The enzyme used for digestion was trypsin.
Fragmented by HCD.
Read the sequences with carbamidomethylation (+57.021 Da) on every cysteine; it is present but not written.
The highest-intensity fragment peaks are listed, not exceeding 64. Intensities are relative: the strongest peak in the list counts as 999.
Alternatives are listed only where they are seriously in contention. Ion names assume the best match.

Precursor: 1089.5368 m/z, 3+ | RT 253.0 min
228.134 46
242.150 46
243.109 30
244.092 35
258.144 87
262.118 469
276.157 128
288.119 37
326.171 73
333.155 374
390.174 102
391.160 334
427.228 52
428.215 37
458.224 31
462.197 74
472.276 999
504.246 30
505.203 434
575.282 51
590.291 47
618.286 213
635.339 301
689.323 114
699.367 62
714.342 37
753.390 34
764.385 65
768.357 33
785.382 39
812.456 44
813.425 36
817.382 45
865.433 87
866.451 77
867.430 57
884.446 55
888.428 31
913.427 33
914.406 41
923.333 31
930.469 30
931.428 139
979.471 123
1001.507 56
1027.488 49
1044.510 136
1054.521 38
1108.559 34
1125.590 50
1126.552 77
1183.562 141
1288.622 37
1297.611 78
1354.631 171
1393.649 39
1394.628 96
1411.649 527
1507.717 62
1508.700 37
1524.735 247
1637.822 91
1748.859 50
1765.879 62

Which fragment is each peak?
{"276.16": "y2", "472.28": "y4", "635.34": "y5", "764.39": "y6", "865.43": "y7", "979.47": "y8", "1126.55": "y9", "1183.56": "y10", "1297.61": "y11", "1354.63": "y12", "1411.65": "y13", "1524.74": "y14", "1637.82": "y15", "1765.88": "y16", "262.12": "b2", "333.16": "b3", "390.17": "b4", "505.20": "b5", "618.29": "b6", "689.32": "b7", "931.43": "b9", "1044.51": "b10", "258.14": "y2-18", "1393.65": "y13-18", "1394.63": "y13-17", "1507.72": "y14-17", "1748.86": "y16-17", "913.43": "b9-18", "914.41": "b9-17", "1027.49": "b10-17", "590.29": "a6", "228.13": "int(VQ)", "242.15": "int(QL)", "243.11": "int(NQ)", "244.09": "int(AGD)", "288.12": "int(ATD)", "326.17": "int(PVE)", "391.16": "int(FAGD)", "427.23": "int(IANQ)"}

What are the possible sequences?
(carb)-AFAGDIANQLATDAVQILGGNGFNTEYPVEK [high]